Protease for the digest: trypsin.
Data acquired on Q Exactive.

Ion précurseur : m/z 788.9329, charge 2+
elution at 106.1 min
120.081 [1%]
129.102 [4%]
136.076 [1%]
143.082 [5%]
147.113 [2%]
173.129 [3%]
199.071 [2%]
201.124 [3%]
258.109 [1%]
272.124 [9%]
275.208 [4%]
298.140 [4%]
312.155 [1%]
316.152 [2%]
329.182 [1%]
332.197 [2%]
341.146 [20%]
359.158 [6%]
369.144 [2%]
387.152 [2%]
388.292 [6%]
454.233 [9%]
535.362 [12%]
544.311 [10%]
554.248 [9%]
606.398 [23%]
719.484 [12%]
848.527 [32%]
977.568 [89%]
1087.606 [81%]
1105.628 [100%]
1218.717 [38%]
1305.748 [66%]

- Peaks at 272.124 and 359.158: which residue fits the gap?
  Between the peaks lies a gap of 87.034, matching serine (S), for which the residue mass is 87.032.

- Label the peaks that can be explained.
  147.113 is y1 | 275.208 is y2 | 388.292 is y3 | 535.362 is y4 | 606.398 is y5 | 719.484 is y6 | 848.527 is y7 | 977.568 is y8 | 1105.628 is y9 | 1218.717 is y10 | 1305.748 is y11 | 143.082 is b1 | 272.124 is b2 | 359.158 is b3 | 129.102 is y1-H2O | 1087.606 is y9-H2O | 544.311 is y9-H2O(2+) | 341.146 is b3-H2O | 454.233 is b4-H2O | 173.129 is int(SL-CO) | 201.124 is int(SL) | 258.109 is int(QE) | 329.182 is int(SLQ) | 332.197 is int(IAF) | 369.144 is int(QEE-H2O) | 387.152 is int(QEE) | 120.081 is imm(F)

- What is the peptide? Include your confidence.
  * [Carbamyl]-VESLQEEIAFLKK (0.85)
* anything else (0.15)